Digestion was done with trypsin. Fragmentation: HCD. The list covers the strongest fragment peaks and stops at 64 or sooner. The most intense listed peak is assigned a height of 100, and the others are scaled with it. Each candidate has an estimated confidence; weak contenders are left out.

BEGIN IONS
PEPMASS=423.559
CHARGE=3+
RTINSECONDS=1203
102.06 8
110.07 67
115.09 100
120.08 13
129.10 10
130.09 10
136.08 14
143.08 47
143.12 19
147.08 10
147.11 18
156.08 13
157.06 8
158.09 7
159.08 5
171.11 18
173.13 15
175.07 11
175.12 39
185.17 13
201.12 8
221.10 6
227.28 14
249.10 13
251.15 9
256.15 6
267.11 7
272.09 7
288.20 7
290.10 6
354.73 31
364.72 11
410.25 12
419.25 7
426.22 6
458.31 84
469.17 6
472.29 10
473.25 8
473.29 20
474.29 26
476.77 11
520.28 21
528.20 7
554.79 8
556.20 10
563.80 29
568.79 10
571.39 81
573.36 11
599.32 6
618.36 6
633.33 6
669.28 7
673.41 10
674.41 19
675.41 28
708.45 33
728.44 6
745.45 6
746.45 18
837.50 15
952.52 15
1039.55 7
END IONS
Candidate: AASSDEHLGLLR (prob. 99%)
Calculated monoisotopic mass: 1267.6521 Da
Matched intensity: 67%
Cleavages seen: 10 of 11
Precursor neutral mass: 1267.655 Da
Ion assignments:
102.06: Imm-E
110.07: Imm-H
115.09: a2
143.08: b2
143.12: int LG-CO
147.08: int SS-CO
157.06: int SS-H2O
158.09: y1-NH3
159.08: int AS
171.11: int LG
175.07: int SS
175.12: y1
249.10: int EH-H2O
251.15: int HL
267.11: int EH
272.09: int SSD-H2O
288.20: y2
290.10: int SSD
354.73: y6++
410.25: y7-H2O++
419.25: y7++
458.31: y4
469.17: int SDEH
476.77: y8++
520.28: y9++
554.79: y10-H2O++
563.80: y10++
571.39: y5
599.32: y11++
708.45: y6
837.50: y7
952.52: y8
1039.55: y9